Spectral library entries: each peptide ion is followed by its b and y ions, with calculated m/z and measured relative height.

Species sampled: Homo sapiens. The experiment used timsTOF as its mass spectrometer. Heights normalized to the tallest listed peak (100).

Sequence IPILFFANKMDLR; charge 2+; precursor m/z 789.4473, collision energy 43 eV
211.144	20% [b2]
324.228	99% [b3]
437.312	100% [b4]
994.514	33% [y8]
1141.582	41% [y9]
1254.666	9% [y10]
1367.750	64% [y11]

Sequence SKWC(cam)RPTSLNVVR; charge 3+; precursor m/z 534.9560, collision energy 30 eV
274.187	15% [y2]
373.256	14% [y3]
402.214	20% [b3]
487.299	16% [y4]
521.312	37% [y9 2+]
601.327	31% [y10 2+]
687.415	54% [y6]
694.367	100% [y11 2+]
718.345	15% [b5]
758.414	30% [y12 2+]
788.462	22% [y7]
885.515	17% [y8]

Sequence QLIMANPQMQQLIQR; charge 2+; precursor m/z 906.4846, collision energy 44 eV
242.150	34% [b2]
303.178	27% [y2]
355.234	96% [b3]
416.262	62% [y3]
486.274	33% [b4]
529.346	30% [y4]
557.312	53% [b5]
657.404	34% [y5]
671.354	36% [b6]
768.407	10% [b7]
785.463	24% [y6]
896.466	7% [b8]
916.503	17% [y7]
1027.506	21% [b9]
1044.562	20% [y8]
1141.615	100% [y9]
1255.658	37% [y10]
1326.695	16% [y11]
1396.708	21% [b12]
1457.735	22% [y12]

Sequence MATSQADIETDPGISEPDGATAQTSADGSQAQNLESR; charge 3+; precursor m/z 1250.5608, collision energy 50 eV
705.287	41% [b7]
746.379	52% [y6]
817.416	64% [y7]
818.371	43% [b8]
882.411	100% [y17 2+]
945.475	27% [y8]
947.414	39% [b9]
1048.462	39% [b10]
1160.518	53% [y23 2+]
1294.097	47% [y26 2+]
1362.624	38% [y13]

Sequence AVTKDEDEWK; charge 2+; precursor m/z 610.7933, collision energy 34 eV
333.192	98% [y2]
400.255	89% [b4]
462.235	33% [y3]
515.282	44% [b5]
577.262	94% [y4]
644.325	56% [b6]
706.304	64% [y5]
759.352	89% [b7]
821.331	100% [y6]
888.395	97% [b8]
949.426	95% [y7]
1050.474	75% [y8]
1074.474	75% [b9]

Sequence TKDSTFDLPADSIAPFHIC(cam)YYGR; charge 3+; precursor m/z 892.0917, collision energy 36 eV
533.257	68% [b5]
606.785	50% [y9 2+]
639.796	61% [b12 2+]
642.303	100% [y10 2+]
680.325	39% [b6]
731.857	92% [b14 2+]
795.352	53% [b7]
831.382	63% [y6]
883.920	65% [y15 2+]
922.447	50% [b17 2+]
940.462	59% [y16 2+]
968.441	26% [y7]
978.989	61% [b18 2+]
1071.509	76% [y18 2+]
1122.033	74% [y19 2+]
1165.549	32% [y20 2+]
1223.063	65% [y21 2+]